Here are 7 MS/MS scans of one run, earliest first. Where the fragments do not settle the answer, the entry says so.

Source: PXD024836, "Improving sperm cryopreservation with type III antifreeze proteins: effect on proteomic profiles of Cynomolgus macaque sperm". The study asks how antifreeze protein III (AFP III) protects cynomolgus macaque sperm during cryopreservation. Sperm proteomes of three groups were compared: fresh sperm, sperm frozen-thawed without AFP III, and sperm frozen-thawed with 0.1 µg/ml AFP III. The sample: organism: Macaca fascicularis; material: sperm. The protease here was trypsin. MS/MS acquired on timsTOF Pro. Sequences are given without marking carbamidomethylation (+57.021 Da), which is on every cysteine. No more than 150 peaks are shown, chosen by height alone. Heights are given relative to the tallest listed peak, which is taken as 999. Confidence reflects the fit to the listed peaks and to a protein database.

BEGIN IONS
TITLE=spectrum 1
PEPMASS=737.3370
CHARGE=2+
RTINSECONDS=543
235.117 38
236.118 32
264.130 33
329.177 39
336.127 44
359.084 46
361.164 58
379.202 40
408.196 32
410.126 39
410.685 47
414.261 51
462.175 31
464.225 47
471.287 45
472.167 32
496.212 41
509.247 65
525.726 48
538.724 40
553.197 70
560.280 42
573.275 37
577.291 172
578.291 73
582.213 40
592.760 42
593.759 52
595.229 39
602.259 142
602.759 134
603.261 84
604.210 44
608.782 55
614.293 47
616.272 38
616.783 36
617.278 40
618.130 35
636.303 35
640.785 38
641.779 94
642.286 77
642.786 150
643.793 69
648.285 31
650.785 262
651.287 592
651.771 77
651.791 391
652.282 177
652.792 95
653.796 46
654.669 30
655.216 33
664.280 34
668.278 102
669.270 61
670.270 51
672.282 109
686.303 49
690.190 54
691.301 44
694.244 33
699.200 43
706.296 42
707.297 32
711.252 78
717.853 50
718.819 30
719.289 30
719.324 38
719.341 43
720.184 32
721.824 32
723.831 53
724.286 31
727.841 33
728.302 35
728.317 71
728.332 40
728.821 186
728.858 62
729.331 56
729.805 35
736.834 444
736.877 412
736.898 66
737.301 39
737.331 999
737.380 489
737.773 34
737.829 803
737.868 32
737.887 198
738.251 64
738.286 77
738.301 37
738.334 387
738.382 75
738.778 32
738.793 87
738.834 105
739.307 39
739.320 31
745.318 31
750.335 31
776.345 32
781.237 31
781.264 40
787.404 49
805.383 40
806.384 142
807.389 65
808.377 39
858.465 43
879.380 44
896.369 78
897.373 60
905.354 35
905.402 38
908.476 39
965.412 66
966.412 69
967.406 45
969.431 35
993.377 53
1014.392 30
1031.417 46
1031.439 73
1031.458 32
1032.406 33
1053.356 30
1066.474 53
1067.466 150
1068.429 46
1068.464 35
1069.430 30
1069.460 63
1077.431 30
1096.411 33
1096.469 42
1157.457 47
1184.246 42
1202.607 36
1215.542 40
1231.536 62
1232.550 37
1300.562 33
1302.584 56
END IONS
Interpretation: TAPHTCPMPTMTK isolated at M+1
Estimated confidence: very strong, 99%
Modified residues: only the fixed ones | Bonds covered: 6 of 12 | Measured neutral mass: 1472.659 Da (M+1 peak) | Stretches of unproven order: H4-T5, P7-M8, P9-K13
What each peak is: 538.724 b10-H2O^2+ | 577.291 y5 | 578.291 y5 isotope | 602.259 y10^2+ | 602.759 y10^2+ isotope | 603.261 y10^2+ 2nd isotope | 641.779 y11-H2O^2+ | 642.286 y11-H2O^2+ isotope | 650.785 y11^2+ | 651.287 y11^2+ isotope | 651.791 y11^2+ 2nd isotope | 668.278 b6 | 686.303 y12^2+ | 691.301 y6-NH3 | 728.317 precursor-NH3^2+ | 728.821 precursor-NH3^2+ isotope | 805.383 y7 | 806.384 y7 isotope | 807.389 y7 2nd isotope | 896.369 b8 | 897.373 b8 isotope | 965.412 y8 | 966.412 y8 isotope | 1300.562 y11

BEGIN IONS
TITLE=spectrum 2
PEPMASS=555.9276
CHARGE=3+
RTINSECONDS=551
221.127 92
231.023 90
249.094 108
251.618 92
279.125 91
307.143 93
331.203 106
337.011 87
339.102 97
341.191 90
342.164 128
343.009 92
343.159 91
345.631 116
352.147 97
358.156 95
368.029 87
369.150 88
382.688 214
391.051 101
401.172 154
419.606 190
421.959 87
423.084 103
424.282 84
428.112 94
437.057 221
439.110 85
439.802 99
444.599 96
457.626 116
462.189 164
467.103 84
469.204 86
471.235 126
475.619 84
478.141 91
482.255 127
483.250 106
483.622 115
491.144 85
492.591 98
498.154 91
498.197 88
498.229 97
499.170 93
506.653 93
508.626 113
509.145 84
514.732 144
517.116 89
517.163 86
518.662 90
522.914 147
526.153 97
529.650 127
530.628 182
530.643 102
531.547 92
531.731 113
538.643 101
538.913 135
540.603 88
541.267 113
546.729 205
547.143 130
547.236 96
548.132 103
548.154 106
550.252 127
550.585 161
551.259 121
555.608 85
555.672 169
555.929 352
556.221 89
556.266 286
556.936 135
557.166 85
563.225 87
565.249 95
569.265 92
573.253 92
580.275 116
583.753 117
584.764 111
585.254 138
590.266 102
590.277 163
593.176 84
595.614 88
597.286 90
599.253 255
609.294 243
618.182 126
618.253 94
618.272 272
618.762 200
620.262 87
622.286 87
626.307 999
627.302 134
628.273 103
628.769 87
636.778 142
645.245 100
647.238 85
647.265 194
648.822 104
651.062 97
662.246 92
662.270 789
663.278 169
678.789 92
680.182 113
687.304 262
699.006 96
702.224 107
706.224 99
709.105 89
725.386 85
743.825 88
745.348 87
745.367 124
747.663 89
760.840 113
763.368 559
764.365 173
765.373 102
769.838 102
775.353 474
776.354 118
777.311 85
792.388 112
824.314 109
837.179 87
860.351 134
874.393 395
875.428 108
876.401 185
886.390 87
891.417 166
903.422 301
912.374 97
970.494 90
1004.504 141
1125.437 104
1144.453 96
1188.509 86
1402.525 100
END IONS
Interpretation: KGETMDLQHGSSFTK
Estimated confidence: strong, 90%
Modified residues: none | Mass error: -13.1 ppm | Bonds covered: 5 of 14 | Measured neutral mass: 1664.761 Da | Cleavage: one end was not made by the enzyme | Stretches of unproven order: K1-D6, G10-S11, S12-K15
What each peak is: 369.150 internal-HGSS | 482.255 y4 | 550.252 precursor-NH3^3+ | 550.585 precursor-NH3^3+ isotope | 555.929 precursor^3+ | 556.266 precursor^3+ isotope | 583.753 b11-H2O^2+ | 609.294 y6-NH3 | 626.307 y6 | 645.245 b6-NH3 | 662.270 b6 | 663.278 b6 isotope | 745.367 y7-H2O | 760.840 y14-NH3^2+ | 763.368 y7 | 764.365 y7 isotope | 765.373 y7 2nd isotope | 775.353 b7 | 776.354 b7 isotope | 874.393 y8-NH3 | 886.390 b8-NH3 | 891.417 y8 | 903.422 b8 | 1004.504 y9

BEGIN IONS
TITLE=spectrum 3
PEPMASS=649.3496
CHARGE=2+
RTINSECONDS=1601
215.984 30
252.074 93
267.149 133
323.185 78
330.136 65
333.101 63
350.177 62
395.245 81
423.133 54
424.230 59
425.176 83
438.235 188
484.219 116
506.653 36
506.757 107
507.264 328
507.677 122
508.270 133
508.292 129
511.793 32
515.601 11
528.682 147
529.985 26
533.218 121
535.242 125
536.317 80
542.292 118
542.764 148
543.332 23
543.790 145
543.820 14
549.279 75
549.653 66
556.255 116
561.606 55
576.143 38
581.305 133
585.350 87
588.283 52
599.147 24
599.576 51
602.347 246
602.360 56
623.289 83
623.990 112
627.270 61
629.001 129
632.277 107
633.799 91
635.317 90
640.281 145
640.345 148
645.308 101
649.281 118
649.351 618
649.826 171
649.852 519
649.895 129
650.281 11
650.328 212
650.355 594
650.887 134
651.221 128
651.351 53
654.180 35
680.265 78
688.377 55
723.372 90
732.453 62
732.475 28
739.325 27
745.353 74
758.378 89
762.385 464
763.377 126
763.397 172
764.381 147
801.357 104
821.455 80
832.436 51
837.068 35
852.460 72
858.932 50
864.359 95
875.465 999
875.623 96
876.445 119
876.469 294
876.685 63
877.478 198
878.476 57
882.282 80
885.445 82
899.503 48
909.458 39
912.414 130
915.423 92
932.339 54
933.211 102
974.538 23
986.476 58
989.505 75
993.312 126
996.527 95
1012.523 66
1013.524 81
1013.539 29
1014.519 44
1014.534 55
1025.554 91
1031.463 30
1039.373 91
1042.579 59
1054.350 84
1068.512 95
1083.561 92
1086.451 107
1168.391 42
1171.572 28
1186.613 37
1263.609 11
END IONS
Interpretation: TLAHICGGTLVR
Estimated confidence: moderate, 75%
Measured neutral mass: 1296.685 Da
What each peak is: 438.235 y8^2+ | 506.757 y9^2+ | 536.317 b5 | 542.292 y10^2+ | 602.360 y6 | 640.345 precursor-H2O^2+ | 649.351 precursor^2+ | 649.852 precursor^2+ isotope | 745.353 y7-NH3 | 762.385 y7 | 875.465 y8 | 876.469 y8 isotope | 877.478 y8 2nd isotope | 878.476 y8 3rd isotope | 1012.523 y9 | 1013.524 y9 isotope | 1014.519 y9 2nd isotope | 1014.534 y9 2nd isotope | 1083.561 y10

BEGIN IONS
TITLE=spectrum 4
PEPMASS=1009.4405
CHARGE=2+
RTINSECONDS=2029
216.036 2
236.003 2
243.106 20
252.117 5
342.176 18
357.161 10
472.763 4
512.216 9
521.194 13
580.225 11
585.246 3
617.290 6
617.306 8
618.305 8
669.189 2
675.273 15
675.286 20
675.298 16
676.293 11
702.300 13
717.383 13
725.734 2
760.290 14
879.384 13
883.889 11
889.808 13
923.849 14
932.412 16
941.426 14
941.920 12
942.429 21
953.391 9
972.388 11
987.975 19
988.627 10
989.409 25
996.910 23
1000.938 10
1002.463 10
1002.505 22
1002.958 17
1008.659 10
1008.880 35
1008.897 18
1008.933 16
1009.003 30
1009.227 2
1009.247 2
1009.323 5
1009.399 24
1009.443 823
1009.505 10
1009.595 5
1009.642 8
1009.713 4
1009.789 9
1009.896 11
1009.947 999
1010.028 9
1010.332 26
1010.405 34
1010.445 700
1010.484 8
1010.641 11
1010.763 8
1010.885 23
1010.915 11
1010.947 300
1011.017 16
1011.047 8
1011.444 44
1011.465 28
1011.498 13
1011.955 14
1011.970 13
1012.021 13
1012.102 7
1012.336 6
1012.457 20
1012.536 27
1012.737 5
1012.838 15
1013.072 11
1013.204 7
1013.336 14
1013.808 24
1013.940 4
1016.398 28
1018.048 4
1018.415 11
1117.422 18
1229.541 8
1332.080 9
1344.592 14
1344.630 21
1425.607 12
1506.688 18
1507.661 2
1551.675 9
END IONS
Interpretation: HNPYYPEDTGQVFQVSH
Estimated confidence: moderate, 70%
Measured neutral mass: 2016.866 Da
What each peak is: 243.106 y2 | 342.176 y3 | 512.216 b4 | 617.306 y5 | 675.286 b5 | 676.293 b5 isotope | 879.384 b15-H2O^2+ | 883.889 y15^2+ | 932.412 y16-NH3^2+ | 1000.938 precursor-NH3^2+ | 1002.505 y9 | 1016.398 b8 | 1229.541 y11-NH3 | 1506.688 y13

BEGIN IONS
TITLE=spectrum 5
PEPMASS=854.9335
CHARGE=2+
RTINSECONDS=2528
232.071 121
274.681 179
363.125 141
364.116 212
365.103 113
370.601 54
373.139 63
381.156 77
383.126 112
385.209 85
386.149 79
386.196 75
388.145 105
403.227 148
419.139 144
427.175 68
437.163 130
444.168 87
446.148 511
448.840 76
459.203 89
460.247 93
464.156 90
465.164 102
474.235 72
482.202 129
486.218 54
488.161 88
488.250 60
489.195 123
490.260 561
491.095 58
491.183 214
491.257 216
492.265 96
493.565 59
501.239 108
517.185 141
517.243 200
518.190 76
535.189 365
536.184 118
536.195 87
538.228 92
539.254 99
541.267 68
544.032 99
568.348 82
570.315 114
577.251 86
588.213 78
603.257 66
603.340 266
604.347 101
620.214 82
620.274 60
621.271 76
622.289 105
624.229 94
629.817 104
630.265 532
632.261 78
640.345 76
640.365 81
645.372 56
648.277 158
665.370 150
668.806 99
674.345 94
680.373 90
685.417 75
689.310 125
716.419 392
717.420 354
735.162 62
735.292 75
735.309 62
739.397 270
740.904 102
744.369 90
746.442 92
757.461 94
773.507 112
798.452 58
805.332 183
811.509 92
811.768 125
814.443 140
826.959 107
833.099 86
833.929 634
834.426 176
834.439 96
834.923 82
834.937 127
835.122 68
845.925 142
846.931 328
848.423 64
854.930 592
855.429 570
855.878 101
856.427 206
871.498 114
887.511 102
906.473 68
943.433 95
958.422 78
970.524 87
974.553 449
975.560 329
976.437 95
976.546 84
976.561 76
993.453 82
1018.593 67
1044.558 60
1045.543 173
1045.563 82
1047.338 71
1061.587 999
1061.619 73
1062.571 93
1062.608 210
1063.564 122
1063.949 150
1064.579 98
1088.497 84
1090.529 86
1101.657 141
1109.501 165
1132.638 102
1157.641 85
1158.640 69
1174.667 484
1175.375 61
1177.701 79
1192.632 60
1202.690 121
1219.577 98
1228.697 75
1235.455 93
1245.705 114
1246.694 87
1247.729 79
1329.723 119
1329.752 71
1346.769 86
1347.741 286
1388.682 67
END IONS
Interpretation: CAMTALSSK(carb)LISQQK
Estimated confidence: strong, 90%
Modified residues: carbamylation on K9 | Mass error: -7.2 ppm | Bonds covered: 11 of 14 | Measured neutral mass: 1707.852 Da | Stretches of unproven order: C1-A2, Q13-K15
What each peak is: 232.071 b2 | 386.196 y3-NH3 | 403.227 y3 | 446.148 b4-H2O | 464.156 b4 | 490.260 y4 | 517.185 b5-H2O | 518.190 b5-H2O isotope | 535.189 b5 | 536.195 b5 isotope | 603.340 y5 | 604.347 y5 isotope | 630.265 b6-H2O | 648.277 b6 | 665.370 y12-NH3^2+ | 716.419 y6 | 717.420 y6 isotope | 735.309 b7 | 739.397 y13^2+ | 845.925 precursor-H2O^2+ | 854.930 precursor^2+ | 855.429 precursor^2+ isotope | 887.511 y7 | 974.553 y8 | 975.560 y8 isotope | 976.561 y8 2nd isotope | 993.453 b9 | 1044.558 y9-NH3 | 1061.587 y9 | 1088.497 b10-H2O | 1157.641 y10-NH3 | 1158.640 y10-NH3 isotope | 1174.667 y10 | 1228.697 y11-NH3 | 1245.705 y11 | 1329.723 y12-NH3 | 1346.769 y12

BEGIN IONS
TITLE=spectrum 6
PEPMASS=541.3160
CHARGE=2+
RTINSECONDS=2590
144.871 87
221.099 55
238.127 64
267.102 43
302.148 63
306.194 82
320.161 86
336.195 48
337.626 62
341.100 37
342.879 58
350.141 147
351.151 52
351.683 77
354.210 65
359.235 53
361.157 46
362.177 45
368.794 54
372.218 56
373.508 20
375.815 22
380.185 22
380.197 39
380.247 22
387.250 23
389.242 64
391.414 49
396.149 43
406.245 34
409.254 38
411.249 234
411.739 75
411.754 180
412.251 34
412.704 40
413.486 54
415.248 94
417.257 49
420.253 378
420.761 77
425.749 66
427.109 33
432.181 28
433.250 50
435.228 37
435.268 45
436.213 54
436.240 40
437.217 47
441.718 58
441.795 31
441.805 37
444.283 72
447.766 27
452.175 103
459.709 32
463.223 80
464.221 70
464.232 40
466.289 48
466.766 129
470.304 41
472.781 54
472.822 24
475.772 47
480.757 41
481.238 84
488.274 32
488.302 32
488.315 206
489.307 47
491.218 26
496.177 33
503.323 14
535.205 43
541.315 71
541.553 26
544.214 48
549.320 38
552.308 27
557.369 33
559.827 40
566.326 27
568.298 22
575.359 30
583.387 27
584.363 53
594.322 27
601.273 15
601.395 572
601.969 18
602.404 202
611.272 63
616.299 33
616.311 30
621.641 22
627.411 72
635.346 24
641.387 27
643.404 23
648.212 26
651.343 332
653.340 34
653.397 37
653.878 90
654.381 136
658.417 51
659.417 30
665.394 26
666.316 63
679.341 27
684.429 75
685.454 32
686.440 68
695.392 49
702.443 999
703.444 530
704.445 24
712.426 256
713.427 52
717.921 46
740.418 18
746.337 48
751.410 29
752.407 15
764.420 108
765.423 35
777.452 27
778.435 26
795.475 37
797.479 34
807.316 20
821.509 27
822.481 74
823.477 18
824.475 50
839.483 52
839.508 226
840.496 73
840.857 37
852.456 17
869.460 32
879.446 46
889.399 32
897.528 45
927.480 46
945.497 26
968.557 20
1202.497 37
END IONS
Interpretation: LEHTIVTLR
Estimated confidence: strong, 95%
Modified residues: none | Mass error: -10.8 ppm | Bonds covered: 6 of 8 | Measured neutral mass: 1080.617 Da | Cleavage: one end was not made by the enzyme | Stretches of unproven order: T7-R9
What each peak is: 362.177 b3-H2O | 372.218 y3-NH3 | 380.197 b3 | 389.242 y3 | 411.249 y7-H2O^2+ | 411.739 y7-NH3^2+ | 411.754 y7-H2O^2+ isotope | 420.253 y7^2+ | 463.223 b4-H2O | 470.304 y4-H2O | 475.772 y8-H2O^2+ | 481.238 b4 | 488.315 y4 | 541.315 precursor^2+ | 566.326 a5 | 583.387 y5-H2O | 584.363 y5-NH3 | 594.322 b5 | 601.395 y5 | 602.404 y5 isotope | 684.429 y6-H2O | 702.443 y6 | 703.444 y6 isotope | 704.445 y6 2nd isotope | 822.481 y7-NH3 | 839.508 y7 | 968.557 y8

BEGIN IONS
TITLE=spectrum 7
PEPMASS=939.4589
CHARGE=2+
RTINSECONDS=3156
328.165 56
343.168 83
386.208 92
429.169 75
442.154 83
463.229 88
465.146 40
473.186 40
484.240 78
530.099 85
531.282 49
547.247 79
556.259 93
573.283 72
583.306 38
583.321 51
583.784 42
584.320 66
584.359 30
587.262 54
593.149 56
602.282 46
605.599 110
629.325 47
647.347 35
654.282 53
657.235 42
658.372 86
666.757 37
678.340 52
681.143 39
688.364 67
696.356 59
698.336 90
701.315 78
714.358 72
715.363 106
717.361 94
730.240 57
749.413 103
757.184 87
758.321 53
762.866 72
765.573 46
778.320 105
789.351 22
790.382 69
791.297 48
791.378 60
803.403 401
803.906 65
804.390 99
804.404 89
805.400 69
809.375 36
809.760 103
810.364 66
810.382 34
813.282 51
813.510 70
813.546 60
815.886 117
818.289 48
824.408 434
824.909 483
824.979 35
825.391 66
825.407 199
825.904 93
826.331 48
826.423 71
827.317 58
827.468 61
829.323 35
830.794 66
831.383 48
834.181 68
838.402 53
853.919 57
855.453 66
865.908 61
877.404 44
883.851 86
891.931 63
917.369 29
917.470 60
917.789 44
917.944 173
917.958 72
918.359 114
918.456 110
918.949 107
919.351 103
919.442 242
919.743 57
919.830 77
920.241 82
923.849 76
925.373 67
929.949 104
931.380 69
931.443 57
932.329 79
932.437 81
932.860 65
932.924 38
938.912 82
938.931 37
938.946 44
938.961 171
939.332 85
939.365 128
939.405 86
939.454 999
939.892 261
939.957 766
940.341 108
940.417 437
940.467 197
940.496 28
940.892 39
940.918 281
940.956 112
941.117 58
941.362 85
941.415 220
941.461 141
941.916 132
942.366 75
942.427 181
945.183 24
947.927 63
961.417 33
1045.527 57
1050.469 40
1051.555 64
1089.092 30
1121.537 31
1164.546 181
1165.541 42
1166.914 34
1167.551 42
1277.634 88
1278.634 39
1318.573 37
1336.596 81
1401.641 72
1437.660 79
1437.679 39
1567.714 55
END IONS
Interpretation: VMPICLPSK(carb)DYAEVGR
Estimated confidence: weak, 40%
Measured neutral mass: 1876.903 Da
What each peak is: 328.165 b3 | 531.282 y5 | 583.784 b10-H2O^2+ | 714.358 b6 | 809.375 y7 | 810.382 y7 isotope | 815.886 y14-NH3^2+ | 824.408 y14^2+ | 824.909 y14^2+ isotope | 825.407 y14^2+ 2nd isotope | 825.904 y14^2+ 3rd isotope | 939.454 precursor^2+ | 939.957 precursor^2+ isotope | 1050.469 y9-NH3 | 1164.546 y10 | 1165.541 y10 isotope | 1277.634 y11 | 1278.634 y11 isotope | 1401.641 b12-NH3 | 1437.660 y12